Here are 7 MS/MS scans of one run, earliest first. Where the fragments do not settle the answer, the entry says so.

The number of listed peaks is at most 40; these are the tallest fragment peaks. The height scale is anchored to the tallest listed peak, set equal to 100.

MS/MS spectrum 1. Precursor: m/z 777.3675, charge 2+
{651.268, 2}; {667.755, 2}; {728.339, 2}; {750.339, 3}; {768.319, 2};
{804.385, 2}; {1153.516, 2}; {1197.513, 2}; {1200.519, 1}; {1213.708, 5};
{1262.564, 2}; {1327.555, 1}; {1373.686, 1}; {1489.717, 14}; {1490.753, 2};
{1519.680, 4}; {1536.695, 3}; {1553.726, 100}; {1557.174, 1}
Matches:
1. VKEGM[Dioxidation]NIVEAM[Oxidation]ER (possible)
Neutral mass: 1552.720 Da
Ions assigned:
651.268,y5
750.339,y6
1197.513,y10
804.385,b7
1262.564,y11-64
1553.726,parent

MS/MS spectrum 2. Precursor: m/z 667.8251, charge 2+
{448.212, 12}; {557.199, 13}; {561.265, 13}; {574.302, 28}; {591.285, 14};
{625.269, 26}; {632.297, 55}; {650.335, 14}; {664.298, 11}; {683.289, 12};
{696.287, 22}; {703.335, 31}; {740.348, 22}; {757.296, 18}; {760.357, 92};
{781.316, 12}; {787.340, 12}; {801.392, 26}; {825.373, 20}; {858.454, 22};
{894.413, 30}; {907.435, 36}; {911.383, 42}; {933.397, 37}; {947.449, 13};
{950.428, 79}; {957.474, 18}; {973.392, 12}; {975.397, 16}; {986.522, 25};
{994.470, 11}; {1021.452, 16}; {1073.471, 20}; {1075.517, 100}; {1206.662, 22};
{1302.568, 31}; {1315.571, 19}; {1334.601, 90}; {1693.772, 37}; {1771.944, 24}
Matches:
1. AAELW[Trp->Kynurenin]GEQAEAR (possible)
Neutral mass: 1333.636 Da
Ions assigned:
703.335,y6
760.357,y7
950.428,y8
632.297,b6
933.397,y8-17

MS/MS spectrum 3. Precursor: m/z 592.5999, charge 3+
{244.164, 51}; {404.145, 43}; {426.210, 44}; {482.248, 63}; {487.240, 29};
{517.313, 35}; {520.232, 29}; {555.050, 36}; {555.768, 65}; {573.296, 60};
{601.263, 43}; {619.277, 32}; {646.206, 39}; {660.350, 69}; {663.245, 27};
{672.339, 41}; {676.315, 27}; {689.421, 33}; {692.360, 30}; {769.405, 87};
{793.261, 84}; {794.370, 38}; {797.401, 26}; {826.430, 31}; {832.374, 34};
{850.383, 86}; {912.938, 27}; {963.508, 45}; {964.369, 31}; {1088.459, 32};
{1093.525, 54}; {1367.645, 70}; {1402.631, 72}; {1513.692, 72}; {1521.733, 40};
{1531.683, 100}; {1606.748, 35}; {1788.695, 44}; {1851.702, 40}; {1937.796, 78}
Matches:
1. AEEYEFLTPVEEAPK, carrying an aluminium ion in place of three protons (+23.958 Da) at an undetermined site (possible)
Neutral mass: 1774.778 Da
Ions assigned:
244.164,y2
573.296,y5
769.405,y7
646.206,b5
793.261,b6

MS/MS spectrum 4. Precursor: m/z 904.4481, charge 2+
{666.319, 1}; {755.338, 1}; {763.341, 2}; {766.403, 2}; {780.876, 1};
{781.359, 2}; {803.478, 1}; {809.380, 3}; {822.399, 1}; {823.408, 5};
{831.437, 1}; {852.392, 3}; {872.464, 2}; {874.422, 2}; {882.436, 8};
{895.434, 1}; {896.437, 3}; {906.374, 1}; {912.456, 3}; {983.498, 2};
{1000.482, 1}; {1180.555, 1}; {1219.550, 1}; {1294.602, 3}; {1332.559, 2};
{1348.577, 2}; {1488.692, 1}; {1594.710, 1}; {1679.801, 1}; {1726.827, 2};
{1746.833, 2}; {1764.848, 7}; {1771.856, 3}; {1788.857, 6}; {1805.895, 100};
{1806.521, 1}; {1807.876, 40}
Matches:
1. VSLDVNHFAPDELTVK + an aluminium ion in place of three protons (+23.958 Da) (site open) (possible)
Neutral mass: 1806.882 Da
Ions assigned:
896.437,y8
1180.555,y10
1294.602,y11
912.456,b8
983.498,b9
1219.550,b11
1348.577,b12
822.399,b15-18^2
895.434,parent-18^2
1807.876,parent

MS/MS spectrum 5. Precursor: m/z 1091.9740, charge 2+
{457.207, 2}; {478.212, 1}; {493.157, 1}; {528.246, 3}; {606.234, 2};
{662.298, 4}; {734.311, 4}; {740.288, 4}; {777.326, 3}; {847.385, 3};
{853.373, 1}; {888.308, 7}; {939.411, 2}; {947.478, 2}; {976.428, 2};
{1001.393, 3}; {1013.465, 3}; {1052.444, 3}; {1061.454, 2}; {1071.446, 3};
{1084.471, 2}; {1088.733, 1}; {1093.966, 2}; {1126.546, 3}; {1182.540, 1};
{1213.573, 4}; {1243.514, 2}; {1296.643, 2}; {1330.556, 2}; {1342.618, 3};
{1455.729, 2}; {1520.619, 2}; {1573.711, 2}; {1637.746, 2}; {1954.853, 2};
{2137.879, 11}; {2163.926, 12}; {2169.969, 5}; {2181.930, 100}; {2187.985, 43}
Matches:
1. GYFNEELSEILSDPSDDTK with an aluminium ion in place of three protons (+23.958 Da) (unlocalised) (possible)
Neutral mass: 2181.933 Da
Ions assigned:
478.212,y4
662.298,y6
888.308,y8
1001.393,y9
1243.514,y11
1330.556,y12
740.288,b6
853.373,b7
1182.540,b10

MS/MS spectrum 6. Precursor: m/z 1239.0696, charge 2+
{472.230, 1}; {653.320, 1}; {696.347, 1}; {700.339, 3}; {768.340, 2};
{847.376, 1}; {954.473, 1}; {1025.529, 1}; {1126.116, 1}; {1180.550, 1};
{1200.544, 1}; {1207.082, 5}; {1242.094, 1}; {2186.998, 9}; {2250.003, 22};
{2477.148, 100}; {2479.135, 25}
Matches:
1. AGVPMEVM[Dioxidation]GLM[Oxidation]LGEFVDDYTVR (unlikely)
2. AGVPM[Dioxidation]EVMGLM[Oxidation]LGEFVDDYTVR (unlikely)
The site of the modification is ambiguous.
Neutral mass: 2476.125 Da
Ions assigned under the best match:
653.320,y5
768.340,y6
1200.544,y10
2250.003,y19
847.376,b8

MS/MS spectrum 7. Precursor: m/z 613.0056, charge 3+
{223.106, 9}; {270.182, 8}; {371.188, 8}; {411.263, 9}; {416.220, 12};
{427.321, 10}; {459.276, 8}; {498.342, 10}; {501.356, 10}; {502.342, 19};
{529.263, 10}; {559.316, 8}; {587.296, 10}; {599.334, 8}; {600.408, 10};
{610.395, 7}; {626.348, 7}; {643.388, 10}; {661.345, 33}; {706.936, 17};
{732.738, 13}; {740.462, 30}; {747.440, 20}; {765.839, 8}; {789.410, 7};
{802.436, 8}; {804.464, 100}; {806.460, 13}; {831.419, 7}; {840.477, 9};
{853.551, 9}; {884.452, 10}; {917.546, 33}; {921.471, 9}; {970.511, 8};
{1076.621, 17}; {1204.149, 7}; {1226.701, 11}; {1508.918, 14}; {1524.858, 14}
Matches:
1. YSPISITSALGM[Oxidation]VLLGAK (probable)
Modified residues: oxidation on M12; Matched intensity: 47%; Neutral mass: 1835.995 Da; Residues whose order the peaks leave open: Y1-I6, T7-A9, V13-K18
Ions assigned:
600.408,y6
747.440,y7
804.464,y8
917.546,y9
459.276,y9^2
661.345,b6
740.462,y8-64
853.551,y9-64
831.419,b8-18
223.106,a2
599.334,internal-PISITS

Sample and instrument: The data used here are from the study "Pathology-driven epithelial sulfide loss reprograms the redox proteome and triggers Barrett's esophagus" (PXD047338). In terms of species, the sample is from Homo sapiens. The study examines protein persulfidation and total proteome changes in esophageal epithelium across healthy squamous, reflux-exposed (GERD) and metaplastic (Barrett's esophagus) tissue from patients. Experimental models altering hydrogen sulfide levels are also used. Experimental condition: material: esophageal biopsy. Peptides were produced with trypsin as the protease. Instrument of acquisition: timsTOF Pro 2.